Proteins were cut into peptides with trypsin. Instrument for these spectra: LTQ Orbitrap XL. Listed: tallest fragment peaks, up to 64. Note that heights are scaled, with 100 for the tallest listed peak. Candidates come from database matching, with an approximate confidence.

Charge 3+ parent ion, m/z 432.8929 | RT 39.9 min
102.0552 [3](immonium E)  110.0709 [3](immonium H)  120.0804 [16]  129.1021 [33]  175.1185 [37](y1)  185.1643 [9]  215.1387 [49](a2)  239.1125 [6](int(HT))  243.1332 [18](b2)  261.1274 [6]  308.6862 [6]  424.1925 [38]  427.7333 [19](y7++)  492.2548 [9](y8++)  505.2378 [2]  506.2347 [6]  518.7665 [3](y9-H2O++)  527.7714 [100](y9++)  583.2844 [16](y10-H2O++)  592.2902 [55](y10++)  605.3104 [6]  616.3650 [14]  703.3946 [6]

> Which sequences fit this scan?
* LEAELHTGRDR, probability 0.99

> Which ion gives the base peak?
The annotation at m/z 527.7714 is y9++, which stands for the last 9 residues (AELHTGRDR), charge 2+.